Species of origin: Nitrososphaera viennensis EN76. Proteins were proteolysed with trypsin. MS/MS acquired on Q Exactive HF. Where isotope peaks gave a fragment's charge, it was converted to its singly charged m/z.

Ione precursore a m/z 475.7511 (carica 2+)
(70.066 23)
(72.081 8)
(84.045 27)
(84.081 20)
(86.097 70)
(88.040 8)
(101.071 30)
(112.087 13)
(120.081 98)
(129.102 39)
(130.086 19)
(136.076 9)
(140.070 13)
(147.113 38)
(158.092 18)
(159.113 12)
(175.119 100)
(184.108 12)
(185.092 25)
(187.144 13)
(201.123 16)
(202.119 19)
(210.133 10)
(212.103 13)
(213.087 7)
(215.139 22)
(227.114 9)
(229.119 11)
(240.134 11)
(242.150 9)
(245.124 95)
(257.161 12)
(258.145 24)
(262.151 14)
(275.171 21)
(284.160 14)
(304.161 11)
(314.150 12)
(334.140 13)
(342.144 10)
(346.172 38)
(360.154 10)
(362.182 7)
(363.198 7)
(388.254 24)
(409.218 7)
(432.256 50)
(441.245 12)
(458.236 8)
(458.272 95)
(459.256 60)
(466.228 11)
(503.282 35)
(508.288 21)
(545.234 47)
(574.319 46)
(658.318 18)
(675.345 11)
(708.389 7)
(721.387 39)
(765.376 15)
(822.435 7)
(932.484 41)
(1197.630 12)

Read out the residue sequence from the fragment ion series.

Precursor at m/z 475.7511 and 2+, hence neutral mass 949.488 Da.

y series | from C-terminus | start H2O + H+ (19.018):
y1 147.113: +128.095 = K
y2 275.171: +128.058 = Q
y3 388.254: +113.083 = L/I
y4 503.282: +115.028 = D
y5 574.319: +71.037 = A
y6 721.387: +147.068 = F
y7 822.435: +101.048 = T
Gap from the last y ion to MH+: 128.06 = Q

Result: QTFADIQK, 949.487 Da (calculated). These steps cannot tell L from I.

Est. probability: 0.99
Explained peaks: 84.05 -> imm. Q-NH3, 84.08 -> imm. K-NH3, 86.10 -> imm. L/I, 88.04 -> imm. D, 101.07 -> a1, 120.08 -> imm. F, 129.10 -> y1-H2O, 130.09 -> y1-NH3, 147.11 -> y1, 202.12 -> a2, 212.10 -> b2-H2O, 213.09 -> b2-NH3, 257.16 -> y2-H2O, 258.15 -> y2-NH3, 275.17 -> y2, 334.14 -> int(FAD), 360.15 -> b3-NH3, 388.25 -> y3, 503.28 -> y4, 545.23 -> b5-H2O, 574.32 -> y5, 658.32 -> b6-H2O, 721.39 -> y6, 822.44 -> y7